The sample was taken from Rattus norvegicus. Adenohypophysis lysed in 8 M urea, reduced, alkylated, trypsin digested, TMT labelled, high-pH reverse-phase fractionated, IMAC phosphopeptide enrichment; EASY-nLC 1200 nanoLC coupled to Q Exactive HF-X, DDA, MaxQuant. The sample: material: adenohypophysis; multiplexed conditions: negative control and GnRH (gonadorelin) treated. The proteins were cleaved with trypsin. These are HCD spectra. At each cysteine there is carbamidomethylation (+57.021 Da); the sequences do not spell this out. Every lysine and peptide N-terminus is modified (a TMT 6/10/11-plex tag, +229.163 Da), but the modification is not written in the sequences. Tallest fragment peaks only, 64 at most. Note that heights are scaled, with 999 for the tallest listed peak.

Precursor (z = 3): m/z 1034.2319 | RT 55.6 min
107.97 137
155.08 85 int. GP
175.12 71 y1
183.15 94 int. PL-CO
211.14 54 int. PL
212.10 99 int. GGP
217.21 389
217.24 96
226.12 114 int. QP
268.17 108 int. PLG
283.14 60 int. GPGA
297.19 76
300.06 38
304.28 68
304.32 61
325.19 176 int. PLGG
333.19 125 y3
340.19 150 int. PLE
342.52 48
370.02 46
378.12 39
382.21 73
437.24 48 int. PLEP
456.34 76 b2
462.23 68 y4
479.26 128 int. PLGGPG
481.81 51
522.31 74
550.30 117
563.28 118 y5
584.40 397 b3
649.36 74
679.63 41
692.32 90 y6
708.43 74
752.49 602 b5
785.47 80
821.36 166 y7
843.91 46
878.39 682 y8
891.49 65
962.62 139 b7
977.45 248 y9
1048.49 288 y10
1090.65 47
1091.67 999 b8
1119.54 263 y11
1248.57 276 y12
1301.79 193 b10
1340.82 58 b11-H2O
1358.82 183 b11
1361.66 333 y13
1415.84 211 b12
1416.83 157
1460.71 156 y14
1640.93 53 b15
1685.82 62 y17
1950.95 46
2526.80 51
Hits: {"LLQPAPLEPLGGPGAVLEAAVGEETEGTR": "almost certain"}
PTMs: only the fixed ones
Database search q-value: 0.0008
Residues whose order the peaks leave open: L1-L2, P4-A5, P6-L7, P9-L10, P13-A15, G27-T28